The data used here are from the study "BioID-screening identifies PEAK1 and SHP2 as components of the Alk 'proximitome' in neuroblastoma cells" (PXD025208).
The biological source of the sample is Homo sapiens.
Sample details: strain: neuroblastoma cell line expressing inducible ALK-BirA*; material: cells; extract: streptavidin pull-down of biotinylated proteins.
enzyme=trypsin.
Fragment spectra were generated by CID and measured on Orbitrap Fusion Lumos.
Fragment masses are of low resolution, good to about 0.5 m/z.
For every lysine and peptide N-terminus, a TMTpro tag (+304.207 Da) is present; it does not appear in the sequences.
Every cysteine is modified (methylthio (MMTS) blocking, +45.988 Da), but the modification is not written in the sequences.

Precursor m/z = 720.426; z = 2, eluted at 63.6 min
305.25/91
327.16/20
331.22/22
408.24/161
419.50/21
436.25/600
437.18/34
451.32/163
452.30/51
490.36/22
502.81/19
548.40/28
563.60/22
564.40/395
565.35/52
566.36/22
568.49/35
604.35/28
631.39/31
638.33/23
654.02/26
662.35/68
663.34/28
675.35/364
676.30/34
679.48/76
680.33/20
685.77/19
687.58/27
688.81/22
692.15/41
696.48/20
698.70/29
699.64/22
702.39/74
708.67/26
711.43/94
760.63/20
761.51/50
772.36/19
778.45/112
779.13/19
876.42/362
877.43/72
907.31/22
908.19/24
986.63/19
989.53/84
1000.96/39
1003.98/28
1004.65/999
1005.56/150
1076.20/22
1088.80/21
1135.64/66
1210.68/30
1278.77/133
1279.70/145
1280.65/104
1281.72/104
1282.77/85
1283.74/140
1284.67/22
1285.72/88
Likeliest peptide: MPEVDLK (prob. 0.99)
Chemical formula: C52[13C]14H112N10[15N]4O18S; Intensity explained: 59%; Bonds covered: 5 of 6; Protein: Protein AHNAK2 (AHNAK2, Q8IVF2); Organism: Homo sapiens; Measured neutral mass: 1438.837 Da; Stretches of unproven order: P2-E3
Assignments: y1 451.32; y2 564.40; y3 679.48; y4 778.45; y6 1004.65; b1 436.25; b5 876.42; b6 989.53; y6-H2O 986.63; a1 408.24; parent-H2O++ 711.43; b1 isotope 437.18; y1 isotope 452.30; y2 isotope 565.35; y3 isotope 680.33; b5 isotope 877.43; y6 isotope 1005.56